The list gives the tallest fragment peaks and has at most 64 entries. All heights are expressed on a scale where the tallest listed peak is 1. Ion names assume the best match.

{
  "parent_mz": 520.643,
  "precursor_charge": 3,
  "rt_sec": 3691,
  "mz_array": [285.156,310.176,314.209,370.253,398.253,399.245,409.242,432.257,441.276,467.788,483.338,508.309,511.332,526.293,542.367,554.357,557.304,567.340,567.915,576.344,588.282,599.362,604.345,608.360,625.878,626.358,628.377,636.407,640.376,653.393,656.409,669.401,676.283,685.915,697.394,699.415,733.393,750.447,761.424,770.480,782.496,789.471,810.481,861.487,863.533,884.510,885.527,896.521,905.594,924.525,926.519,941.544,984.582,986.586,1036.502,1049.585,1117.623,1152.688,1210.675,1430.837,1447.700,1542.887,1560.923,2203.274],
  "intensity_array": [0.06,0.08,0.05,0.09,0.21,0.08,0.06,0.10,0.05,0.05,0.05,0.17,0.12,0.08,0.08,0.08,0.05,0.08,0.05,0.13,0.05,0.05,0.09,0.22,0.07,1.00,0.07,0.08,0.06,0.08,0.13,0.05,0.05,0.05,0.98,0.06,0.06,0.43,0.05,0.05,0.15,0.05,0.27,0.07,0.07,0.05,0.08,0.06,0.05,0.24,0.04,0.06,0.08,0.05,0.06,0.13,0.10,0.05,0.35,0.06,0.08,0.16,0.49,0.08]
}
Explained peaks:
m/z 310.176: y2
m/z 370.253: a3
m/z 398.253: b3
m/z 409.242: y3
m/z 441.276: internal-NKVV
m/z 467.788: y8²⁺
m/z 483.338: a4
m/z 508.309: y4
m/z 511.332: b4
m/z 567.340: b10-H2O²⁺
m/z 576.344: b10²⁺
m/z 625.878: b11²⁺
m/z 626.358: b5
m/z 636.407: y5
m/z 669.401: a6
m/z 697.394: b6
m/z 750.447: y6
m/z 810.481: b7
m/z 863.533: y7
m/z 896.521: a8
m/z 924.525: b8
m/z 1049.585: y9
ID: RQIIDAINKVVYK [0.99]
Chemical formula: C71H122N20O19
Intensity explained: 54%
From protein: Collagen alpha-3(VI) chain (COL6A3, P12111)
Position in protein: 1700-1712
Taxon: Homo sapiens
Observed mass: 1558.907 Da
Stretches of unproven order: R1-I3, Y12-K13

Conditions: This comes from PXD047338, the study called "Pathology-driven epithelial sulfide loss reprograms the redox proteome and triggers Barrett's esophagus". In terms of species, the sample is from Homo sapiens. Protease used: trypsin. Spectrometer: timsTOF Pro 2.